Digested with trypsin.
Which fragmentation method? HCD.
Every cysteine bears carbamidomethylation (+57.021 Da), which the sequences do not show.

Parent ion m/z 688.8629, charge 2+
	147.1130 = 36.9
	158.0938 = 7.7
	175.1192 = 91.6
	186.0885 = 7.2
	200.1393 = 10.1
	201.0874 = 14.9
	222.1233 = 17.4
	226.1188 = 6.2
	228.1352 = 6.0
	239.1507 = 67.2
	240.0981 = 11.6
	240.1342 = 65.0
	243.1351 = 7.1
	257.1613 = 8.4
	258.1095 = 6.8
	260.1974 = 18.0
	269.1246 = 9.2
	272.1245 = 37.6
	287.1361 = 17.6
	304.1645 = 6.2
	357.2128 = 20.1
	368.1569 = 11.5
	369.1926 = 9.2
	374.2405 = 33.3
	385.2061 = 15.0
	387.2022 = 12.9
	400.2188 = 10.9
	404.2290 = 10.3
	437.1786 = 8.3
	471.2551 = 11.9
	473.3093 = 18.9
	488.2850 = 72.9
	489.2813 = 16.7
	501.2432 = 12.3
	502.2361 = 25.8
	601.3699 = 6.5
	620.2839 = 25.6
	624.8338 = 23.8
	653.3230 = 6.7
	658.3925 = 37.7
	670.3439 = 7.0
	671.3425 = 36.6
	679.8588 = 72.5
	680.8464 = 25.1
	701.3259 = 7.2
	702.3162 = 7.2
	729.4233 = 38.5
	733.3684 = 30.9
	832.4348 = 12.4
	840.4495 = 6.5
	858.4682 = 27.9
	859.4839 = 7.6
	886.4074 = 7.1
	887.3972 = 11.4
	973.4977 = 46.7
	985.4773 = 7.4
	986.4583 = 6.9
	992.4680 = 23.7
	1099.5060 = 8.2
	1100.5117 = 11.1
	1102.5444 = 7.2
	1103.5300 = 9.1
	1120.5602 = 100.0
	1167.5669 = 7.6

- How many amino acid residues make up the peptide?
  Residue count: 12.

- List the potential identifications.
  1) QKFDEAGQVNLK - 99%

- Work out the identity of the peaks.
  1120.56 (y10), 679.86 (prec-H2O²⁺), 239.15 (b2-H2O), 240.13 (b2-NH3), 973.50 (y9), 729.42 (y7), 658.39 (y6), 147.11 (y1), 374.24 (y3), 858.47 (y8), 624.83 (y11²⁺), 357.21 (y3-NH3), 473.31 (y4), 260.20 (y2), 201.09 (internal EA), 387.20 (b3-NH3), 501.24 (b4-H2O), 887.40 (b8-NH3), 1100.51 (b10-NH3), 404.23 (b3), 200.14 (internal QV-CO), 1103.53 (y10-NH3), 257.16 (b2), 158.09 (internal GQ-CO), 985.48 (b9-H2O), 701.33 (b6-H2O), 702.32 (b6-NH3), 1102.54 (y10-H2O), 186.09 (internal GQ), 886.41 (b8-H2O), 986.46 (b9-NH3), 601.37 (y5), 228.14 (internal QV)
Further peaks fit a co-eluting peptide: EQQCVIMAENR (2+), giving 175.12 (y1), 258.11 (b2), 620.28 (y5), 733.37 (y6), 832.43 (y7), 992.47 (y8)